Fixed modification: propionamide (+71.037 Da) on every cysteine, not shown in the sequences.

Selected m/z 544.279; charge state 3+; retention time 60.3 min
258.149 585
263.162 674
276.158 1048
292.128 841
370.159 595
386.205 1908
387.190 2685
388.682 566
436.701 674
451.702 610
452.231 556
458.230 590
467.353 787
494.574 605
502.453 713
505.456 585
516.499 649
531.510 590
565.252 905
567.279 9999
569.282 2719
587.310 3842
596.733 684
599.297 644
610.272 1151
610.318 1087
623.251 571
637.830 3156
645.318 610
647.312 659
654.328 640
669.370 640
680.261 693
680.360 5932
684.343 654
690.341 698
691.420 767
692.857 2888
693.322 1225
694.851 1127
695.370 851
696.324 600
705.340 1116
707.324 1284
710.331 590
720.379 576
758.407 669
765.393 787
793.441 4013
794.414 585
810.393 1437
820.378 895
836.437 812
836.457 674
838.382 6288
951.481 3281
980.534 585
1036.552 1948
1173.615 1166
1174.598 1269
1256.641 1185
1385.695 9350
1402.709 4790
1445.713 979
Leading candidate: DLQTHGWLLYQEK, confident, 99%
PTMs: none; Explained intensity: 66%; Backbone bonds with an ion: 9 of 12; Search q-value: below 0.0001; Taxon: Homo sapiens
Peak identities: [(276.16, "y(2)"), (567.28, "y(4)"), (680.36, "y(5)"), (793.44, "y(6)"), (1036.55, "y(8)"), (1173.62, "y(9)"), (587.31, "y(9)++"), (637.83, "y(10)++"), (1402.71, "y(11)"), (758.41, "y(12)++"), (458.23, "b(4)"), (838.38, "b(7)"), (951.48, "b(8)"), (258.15, "y(2)-H2O"), (386.21, "y(3)-H2O"), (387.19, "y(3)-NH3"), (1256.64, "y(10)-H2O"), (1385.70, "y(11)-NH3"), (692.86, "y(11)-H2O++"), (820.38, "b(7)-H2O"), (810.39, "a(7)")]

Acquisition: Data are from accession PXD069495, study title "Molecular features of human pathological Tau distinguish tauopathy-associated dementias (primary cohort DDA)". The sample derives from Homo sapiens. The sample: material: cerebral cortex; clinical group: chronic traumatic encephalopathy; extract: sarkosyl-insoluble fraction. The proteins were cleaved with trypsin. Which instrument? timsTOF Pro.